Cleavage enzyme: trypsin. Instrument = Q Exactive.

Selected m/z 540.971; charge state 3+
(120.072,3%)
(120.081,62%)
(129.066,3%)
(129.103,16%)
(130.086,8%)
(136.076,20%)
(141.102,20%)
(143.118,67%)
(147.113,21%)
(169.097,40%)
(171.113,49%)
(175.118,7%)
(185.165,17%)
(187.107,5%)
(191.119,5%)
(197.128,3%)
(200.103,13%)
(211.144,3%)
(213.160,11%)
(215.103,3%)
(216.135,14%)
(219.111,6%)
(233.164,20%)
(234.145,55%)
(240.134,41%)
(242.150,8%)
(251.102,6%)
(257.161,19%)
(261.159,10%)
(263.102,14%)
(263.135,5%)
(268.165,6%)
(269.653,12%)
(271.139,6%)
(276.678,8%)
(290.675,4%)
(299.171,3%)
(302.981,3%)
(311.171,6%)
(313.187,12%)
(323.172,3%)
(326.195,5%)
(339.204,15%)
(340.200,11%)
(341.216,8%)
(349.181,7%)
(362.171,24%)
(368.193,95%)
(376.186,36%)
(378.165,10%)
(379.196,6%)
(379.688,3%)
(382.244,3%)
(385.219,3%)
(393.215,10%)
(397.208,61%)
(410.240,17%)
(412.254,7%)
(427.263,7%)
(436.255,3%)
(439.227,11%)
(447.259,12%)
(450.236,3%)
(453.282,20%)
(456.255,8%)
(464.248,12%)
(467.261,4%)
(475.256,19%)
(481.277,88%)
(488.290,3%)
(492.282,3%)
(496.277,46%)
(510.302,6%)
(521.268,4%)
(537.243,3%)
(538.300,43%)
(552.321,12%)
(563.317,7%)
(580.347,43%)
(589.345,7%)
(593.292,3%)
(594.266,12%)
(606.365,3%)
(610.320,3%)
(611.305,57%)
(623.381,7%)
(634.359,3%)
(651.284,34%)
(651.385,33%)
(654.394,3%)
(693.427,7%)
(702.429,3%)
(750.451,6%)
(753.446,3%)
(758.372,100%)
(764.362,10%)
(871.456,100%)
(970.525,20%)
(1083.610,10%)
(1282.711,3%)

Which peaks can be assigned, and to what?
y1 147.113; y2 234.145; y3 397.208; y4 496.277; y5 611.305; y6 758.372; y6^2 379.688; y7 871.456; y8 970.525; y9 1083.610; y11 1282.711; b2 171.113; b3 268.165; b4 339.204; b5 410.240; b6 538.300; b7 651.385; b8 750.451; y1-18 129.103; y1-17 130.086; y2-18 216.135; y3-18 379.196; y5-18 593.292; b6-17 521.268; b7-17 634.359; a2 143.118; a5 382.244; a6 510.302; int(AP-28) 141.102; int(AP) 169.097; int(LV-28) 185.165; int(DV-28) 187.107; int(AQ) 200.103; int(LV) 213.160; int(DV) 215.103; int(LF-28) 233.164; int(APA) 240.134; int(QL) 242.150; int(YS) 251.102; int(LF) 261.159; int(FD) 263.102; int(AAQ) 271.139; int(APAA) 311.171; int(AQL) 313.187; int(QLV) 341.216; int(FDV) 362.171; int(PAAQ) 368.193; int(LFD) 376.186; int(DVY) 378.165; int(AQLV) 412.254; int(VLFD) 475.256; int(PAAQL) 481.277; int(PAAQLV) 580.347; imm. F 120.081; imm. Y 136.076

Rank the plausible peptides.
VAPAAQLVLFDVYSK, probability 0.99

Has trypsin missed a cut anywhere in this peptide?
Missed cleavages: none.